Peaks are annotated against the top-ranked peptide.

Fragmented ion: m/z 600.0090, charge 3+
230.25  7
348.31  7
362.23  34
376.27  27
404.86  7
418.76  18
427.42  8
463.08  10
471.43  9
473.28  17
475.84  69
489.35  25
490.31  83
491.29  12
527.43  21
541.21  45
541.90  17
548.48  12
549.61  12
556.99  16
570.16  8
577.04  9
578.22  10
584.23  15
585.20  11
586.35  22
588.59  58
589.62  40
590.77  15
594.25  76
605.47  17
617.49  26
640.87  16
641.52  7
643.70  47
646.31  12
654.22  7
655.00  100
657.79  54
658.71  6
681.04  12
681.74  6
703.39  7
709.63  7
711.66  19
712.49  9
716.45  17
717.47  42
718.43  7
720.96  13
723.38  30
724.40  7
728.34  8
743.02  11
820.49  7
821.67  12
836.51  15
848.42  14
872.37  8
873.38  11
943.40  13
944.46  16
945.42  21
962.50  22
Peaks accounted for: 362.23 -> b4 2+, 376.27 -> y1, 404.86 -> y8 3+, 418.76 -> b5 2+, 471.43 -> b2, 473.28 -> y2-NH3 or y6-NH3 2+, 475.84 -> b6 2+, 490.31 -> y2, 491.29 -> y2 isotope, 541.21 -> b7 2+, 586.35 -> b3, 594.25 -> precursor-H2O 3+, 655.00 -> b9 2+, 717.47 -> y4, 718.43 -> y4 isotope, 720.96 -> y10 2+, 723.38 -> b4, 724.40 -> b4 isotope, 836.51 -> b5, 848.42 -> y5, 962.50 -> y6
Candidate: [TMT6plex]-QLDHINMNINK[TMT6plex] - 99%
Modifications: a TMT 6/10/11-plex tag on the N-terminus and a TMT 6/10/11-plex tag on K11; Formula: C72[13C]8H134N20[15N]2O22S; Monoisotopic mass: 1796.9973 Da; Mass error: +4.4 ppm; Intensity explained: 50%; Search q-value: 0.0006; Order taken from the database: N8-I9

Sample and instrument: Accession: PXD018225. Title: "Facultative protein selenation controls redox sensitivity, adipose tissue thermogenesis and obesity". Organism: Mus musculus. The protease used was trypsin. The fragmentation method was CID, and the measurements were made on LTQ Orbitrap Velos. Fragment m/z values are accurate only to about 0.5.